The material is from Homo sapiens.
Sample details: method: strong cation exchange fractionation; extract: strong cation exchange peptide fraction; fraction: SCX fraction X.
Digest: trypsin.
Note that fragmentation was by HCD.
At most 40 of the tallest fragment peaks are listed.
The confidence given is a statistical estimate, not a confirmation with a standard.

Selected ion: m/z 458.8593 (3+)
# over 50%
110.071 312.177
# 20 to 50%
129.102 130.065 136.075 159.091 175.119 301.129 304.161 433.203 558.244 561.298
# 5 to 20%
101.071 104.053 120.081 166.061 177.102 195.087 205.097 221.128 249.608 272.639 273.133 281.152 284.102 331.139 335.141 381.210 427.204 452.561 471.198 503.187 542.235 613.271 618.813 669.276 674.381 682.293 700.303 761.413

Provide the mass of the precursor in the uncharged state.
1373.556 Da, found by subtracting 1.00728 from the m/z and multiplying the difference by 3.

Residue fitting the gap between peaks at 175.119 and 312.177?
The gap comes to 137.058. The residue that fits is histidine (H), residue mass 137.059.

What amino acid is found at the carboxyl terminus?
Arginine (R)

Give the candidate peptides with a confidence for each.
YHSDWQMDHR (99%)

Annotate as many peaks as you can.
y1 175.119 | y2 312.177 | y3 427.204 | y4 558.244 | b2 301.129 | b4 503.187 | y5-NH3 669.276 | y5-NH3^2 335.141 | a2 273.133 | Imm-Q 101.071 | Imm-M 104.053 | Imm-H 110.071 | Imm-Y 136.075 | Imm-W 159.091

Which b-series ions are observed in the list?
b2 and b4.

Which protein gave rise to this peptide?
Chromodomain-helicase-DNA-binding protein 1 (CHD1, O14646), residues 1660 to 1669.